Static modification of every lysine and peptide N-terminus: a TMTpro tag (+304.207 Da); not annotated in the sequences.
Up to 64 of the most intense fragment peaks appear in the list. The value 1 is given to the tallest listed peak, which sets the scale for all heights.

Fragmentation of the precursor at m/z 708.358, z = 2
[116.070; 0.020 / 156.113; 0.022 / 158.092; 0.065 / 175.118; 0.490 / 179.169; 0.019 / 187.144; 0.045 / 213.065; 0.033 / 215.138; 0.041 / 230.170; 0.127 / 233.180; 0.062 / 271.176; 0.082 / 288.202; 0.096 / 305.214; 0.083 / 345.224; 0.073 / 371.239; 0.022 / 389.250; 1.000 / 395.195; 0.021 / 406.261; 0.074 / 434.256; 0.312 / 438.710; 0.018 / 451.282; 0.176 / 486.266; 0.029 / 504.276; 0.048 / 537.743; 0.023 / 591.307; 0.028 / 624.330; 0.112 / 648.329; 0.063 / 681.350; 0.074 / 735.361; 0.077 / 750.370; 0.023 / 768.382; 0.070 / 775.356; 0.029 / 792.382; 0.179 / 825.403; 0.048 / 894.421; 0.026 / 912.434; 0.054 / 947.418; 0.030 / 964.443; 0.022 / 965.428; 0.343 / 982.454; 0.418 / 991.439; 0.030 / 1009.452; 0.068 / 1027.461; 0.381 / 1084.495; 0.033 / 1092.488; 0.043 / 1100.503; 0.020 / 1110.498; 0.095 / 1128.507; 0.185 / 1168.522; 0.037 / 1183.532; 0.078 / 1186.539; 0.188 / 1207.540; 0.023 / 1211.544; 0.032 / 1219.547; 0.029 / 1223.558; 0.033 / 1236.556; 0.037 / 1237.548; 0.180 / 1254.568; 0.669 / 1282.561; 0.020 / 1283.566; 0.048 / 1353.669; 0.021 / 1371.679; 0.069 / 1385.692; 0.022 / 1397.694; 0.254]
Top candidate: EW[Trp->Kynurenin]GSGSDTLR (90%)
Formula: C53[13C]7H95N15[15N]2O22
Calculated mass: 1414.7013 Da
Intensity explained: 65%
Protein's organism: Mus musculus
Measured neutral mass: 1414.701 Da
Residues whose order the peaks leave open: none
Peak annotations: 158.092 (y1-17); 175.118 (y1); 187.144 (internal TL-28); 215.138 (internal TL); 271.176 (y2-17); 288.202 (y2); 305.214 (intact tag); 371.239 (y3-18); 389.250 (y3); 406.261 (a1); 434.256 (b1); 486.266 (y4-18); 504.276 (y4); 591.307 (y5); 624.330 (b2); 648.329 (y6); 681.350 (b3); 735.361 (y7); 750.370 (b4-18); 768.382 (b4); 775.356 (y8-17); 792.382 (y8); 825.403 (b5); 894.421 (b6-18); 912.434 (b6); 964.443 (y9-18); 965.428 (y9-17); 982.454 (y9); 1009.452 (b7-18); 1027.461 (b7); 1110.498 (b8-18); 1128.507 (b8)

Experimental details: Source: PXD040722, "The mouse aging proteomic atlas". Species of origin: Mus musculus. The sample was digested using trypsin. Recorded on Orbitrap Fusion Lumos.